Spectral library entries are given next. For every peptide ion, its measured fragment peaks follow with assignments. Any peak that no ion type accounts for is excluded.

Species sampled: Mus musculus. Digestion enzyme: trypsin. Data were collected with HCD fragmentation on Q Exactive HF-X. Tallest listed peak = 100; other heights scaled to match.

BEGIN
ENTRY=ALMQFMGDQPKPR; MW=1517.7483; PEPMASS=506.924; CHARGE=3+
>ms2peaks
- 101.0715  22% "imm Q"
- 104.0534  53% "imm M"
- 120.0812  100% "imm F"
- 157.1338  70% "a(2)"
- 175.1195  23% "y(1)"
- 185.1290  32% "b(2)"
- 249.1609  13% "y(4)^2"
- 255.1469  11% "y(2)-17"
- 272.1743  32% "y(2)"
- 399.2163  16% "y(7)^2"
- 464.7388  19% "y(8)^2"
- 497.3230  26% "y(4)"
- 538.2725  47% "y(9)^2"
- 593.2952  19% "y(10)-18^2"
- 593.7902  39% "y(10)-17^2"
- 602.3026  10% "y(10)^2"
- 625.3788  15% "y(5)"
- 667.8209  20% "y(11)^2"
- 797.4256  26% "y(7)"
- 928.4726  15% "y(8)"
- 1075.5369  14% "y(9)"
END
Reliability: confident, 99%